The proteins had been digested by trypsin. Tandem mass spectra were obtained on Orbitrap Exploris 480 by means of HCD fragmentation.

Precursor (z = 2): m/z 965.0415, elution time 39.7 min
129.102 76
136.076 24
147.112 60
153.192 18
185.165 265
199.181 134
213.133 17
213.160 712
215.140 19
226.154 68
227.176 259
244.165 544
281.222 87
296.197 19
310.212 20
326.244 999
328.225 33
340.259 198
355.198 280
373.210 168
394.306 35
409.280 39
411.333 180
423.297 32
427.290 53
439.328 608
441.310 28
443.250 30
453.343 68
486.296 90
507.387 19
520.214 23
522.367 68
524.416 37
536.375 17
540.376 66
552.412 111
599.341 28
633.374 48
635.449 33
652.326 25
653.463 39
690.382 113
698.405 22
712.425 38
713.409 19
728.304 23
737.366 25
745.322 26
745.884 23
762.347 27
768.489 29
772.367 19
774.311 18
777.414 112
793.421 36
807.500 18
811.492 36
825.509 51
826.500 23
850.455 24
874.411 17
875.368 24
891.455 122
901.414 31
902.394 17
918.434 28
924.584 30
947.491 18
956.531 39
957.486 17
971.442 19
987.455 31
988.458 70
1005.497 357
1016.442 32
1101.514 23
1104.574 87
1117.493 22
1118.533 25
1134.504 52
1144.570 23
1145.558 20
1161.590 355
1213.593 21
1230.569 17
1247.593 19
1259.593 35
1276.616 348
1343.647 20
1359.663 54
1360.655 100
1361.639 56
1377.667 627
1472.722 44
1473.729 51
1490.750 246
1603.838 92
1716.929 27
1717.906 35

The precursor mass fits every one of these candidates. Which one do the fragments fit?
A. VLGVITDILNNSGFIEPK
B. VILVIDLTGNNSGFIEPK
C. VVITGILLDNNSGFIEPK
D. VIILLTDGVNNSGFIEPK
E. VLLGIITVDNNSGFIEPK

Option D.

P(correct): 99%
Ion assignments:
- y1, 147.112
- y2, 244.165
- y3, 373.210
- y4, 486.296
- y6, 690.382
- y7, 777.414
- y8, 891.455
- y9, 1005.497
- y10, 1104.574
- y11, 1161.590
- y12, 1276.616
- y13, 1377.667
- y14, 1490.750
- y14^2, 745.884
- y15, 1603.838
- y16, 1716.929
- b2, 213.160
- b3, 326.244
- b4, 439.328
- b5, 552.412
- b6, 653.463
- b7, 768.489
- b8, 825.509
- b9, 924.584
- y1-H2O, 129.102
- y2-H2O, 226.154
- y3-H2O, 355.198
- y11-NH3, 1144.570
- y12-NH3, 1259.593
- y13-H2O, 1359.663
- y14-NH3, 1473.729
- y14-NH3^2, 737.366
- y15-H2O^2, 793.421
- y16-NH3^2, 850.455
- b6-H2O, 635.449
- b8-H2O, 807.500
- a2, 185.165
- a4, 411.333
- a5, 524.416
- prec-NH3^2, 956.531
- int. II-CO, 199.181
- int. LT, 215.140
- int. II, 227.176
- int. LLT-H2O, 310.212
- int. LLT, 328.225
- int. IIL, 340.259
- int. ILLT, 441.310
- int. LLTD, 443.250
- int. IILL, 453.343